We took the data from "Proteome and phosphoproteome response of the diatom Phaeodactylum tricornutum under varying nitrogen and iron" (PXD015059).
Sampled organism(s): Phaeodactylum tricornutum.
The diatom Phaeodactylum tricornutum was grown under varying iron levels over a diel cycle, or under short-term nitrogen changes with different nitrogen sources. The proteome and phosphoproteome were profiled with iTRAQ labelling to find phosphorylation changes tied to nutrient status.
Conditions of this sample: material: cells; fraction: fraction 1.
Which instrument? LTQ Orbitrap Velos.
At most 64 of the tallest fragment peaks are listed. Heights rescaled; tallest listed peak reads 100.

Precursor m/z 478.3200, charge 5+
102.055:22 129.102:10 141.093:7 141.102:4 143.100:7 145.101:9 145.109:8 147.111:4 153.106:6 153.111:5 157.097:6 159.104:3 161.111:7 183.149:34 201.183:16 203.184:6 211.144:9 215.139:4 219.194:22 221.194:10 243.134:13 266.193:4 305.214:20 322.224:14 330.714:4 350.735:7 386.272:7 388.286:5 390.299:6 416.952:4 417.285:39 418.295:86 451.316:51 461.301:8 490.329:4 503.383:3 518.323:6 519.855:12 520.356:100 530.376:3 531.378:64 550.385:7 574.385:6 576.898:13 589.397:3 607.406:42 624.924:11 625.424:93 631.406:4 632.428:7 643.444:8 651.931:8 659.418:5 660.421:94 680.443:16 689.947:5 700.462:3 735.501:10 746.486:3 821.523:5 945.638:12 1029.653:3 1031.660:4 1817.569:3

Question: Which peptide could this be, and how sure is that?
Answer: [+304.2054]-NWVK[+304.2054]VIK[+304.2054]GVK[+304.2054]
Match confidence: confident
Also possible: nothing close

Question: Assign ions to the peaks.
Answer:
intact tag: 305.214
y_1: 451.316
y_4++: 520.356
y_2: 550.385
y_5++: 576.898
y_3-H2O: 589.397
y_3: 607.406

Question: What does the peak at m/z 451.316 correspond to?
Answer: The peak at m/z 451.316 belongs to y_1, i.e. the last residue (K), charge 1+.